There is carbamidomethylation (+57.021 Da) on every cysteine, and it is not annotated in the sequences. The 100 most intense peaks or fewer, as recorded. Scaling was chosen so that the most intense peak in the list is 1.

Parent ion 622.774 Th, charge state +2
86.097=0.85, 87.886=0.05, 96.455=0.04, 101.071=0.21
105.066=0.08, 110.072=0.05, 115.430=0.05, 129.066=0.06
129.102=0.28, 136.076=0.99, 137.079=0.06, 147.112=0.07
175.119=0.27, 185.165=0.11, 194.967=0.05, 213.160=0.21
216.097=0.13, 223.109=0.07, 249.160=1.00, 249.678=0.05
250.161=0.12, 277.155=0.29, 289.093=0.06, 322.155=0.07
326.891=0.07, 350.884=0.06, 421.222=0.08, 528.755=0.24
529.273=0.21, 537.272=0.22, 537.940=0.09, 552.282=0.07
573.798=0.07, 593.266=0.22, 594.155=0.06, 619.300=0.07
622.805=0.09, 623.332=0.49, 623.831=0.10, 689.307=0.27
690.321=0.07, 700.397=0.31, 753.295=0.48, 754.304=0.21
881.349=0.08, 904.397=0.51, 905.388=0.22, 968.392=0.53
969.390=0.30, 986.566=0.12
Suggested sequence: LYSQCGDVM(ox)R (confidence 99%)
Calculated mass: 1243.5325 Da
Bonds covered: 7 of 9
Measured neutral mass: 1243.533 Da
Annotated peaks: 249.160 (a2), 136.076 (immonium Y), 86.097 (immonium L/I), 968.392 (y8), 904.397 (y8-64), 753.295 (y6), 969.390 (y8 M+1), 277.155 (b2), 689.307 (y6-64), 175.119 (y1), 593.266 (y5), 905.388 (b8-18), 101.071 (immonium Q), 529.273 (y5-64), 754.304 (y6 M+1), 216.097 (internal SQ), 250.161 (a2 M+1), 881.349 (y7), 421.222 (y3), 322.155 (y2), 137.079 (immonium Y M+1)

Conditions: In terms of species, the sample is from Homo sapiens. Fragmented using HCD.